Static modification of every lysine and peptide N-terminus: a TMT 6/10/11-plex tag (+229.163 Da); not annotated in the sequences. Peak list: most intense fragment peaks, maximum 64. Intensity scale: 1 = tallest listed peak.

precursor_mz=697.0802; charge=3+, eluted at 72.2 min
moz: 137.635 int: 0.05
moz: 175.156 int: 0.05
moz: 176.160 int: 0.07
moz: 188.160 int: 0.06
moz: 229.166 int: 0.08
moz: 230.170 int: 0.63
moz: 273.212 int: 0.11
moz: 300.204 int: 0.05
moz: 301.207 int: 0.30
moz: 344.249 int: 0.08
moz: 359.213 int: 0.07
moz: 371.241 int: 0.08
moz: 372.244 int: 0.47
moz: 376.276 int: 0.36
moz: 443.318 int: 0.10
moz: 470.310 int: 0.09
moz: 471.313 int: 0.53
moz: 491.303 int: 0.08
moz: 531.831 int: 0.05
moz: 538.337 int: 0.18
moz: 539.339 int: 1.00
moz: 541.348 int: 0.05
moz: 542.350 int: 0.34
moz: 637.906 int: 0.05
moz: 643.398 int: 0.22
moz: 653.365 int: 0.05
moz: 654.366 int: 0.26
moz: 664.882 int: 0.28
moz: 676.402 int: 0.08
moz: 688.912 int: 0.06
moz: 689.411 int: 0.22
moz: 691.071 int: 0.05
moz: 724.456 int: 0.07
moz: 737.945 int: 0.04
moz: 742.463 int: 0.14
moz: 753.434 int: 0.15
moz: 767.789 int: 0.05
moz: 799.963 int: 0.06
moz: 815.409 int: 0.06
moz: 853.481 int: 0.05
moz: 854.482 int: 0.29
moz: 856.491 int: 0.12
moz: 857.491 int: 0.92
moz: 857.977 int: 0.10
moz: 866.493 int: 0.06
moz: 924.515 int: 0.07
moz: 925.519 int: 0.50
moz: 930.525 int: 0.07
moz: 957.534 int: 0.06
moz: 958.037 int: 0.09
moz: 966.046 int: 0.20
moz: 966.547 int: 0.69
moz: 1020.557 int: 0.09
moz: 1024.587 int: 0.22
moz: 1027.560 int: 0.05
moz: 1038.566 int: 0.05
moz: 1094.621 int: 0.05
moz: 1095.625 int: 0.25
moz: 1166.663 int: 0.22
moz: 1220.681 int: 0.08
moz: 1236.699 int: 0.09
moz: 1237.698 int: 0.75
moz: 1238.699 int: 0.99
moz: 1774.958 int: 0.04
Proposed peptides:
#1 EQQAELVVKDDK [highly likely, 90%]
Elemental formula: C83[13C]12H160N19[15N]3O29
Error: +7.3 ppm
Matched intensity: 12%
Bond coverage: 6 of 11
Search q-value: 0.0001
Source protein: Trigger factor (tig, A0AAP8LX14)
Location: 147-158
Species: Lacticaseibacillus rhamnosus
Neutral mass: 2088.219 Da
Order taken from the database: A4-E5, L6-V7, V8-D10
Ions assigned:
376.28  y1
491.30  y2
531.83  y5²⁺
637.91  y7²⁺
737.95  y9²⁺
359.21  b1
815.41  b5
1027.56  b7
799.96  b10²⁺
691.07  parent-H2O³⁺
230.17  tag ion

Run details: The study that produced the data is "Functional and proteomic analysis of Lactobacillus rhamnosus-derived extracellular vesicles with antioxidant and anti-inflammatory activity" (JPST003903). This sample is of Lacticaseibacillus rhamnosus origin. Sample details: strain: BS-Pro-8 (KCTC 15876BP); material: bacterial vesicles (extracellular vesicles and cell-derived vesicles, pooled); method: TMT 6-plex, nano-LC C18, Orbitrap Exploris 480; tmt channels: extracellular vesicles and cell-derived vesicles. Proteolysis was carried out with trypsin. Acquired with HCD fragmentation.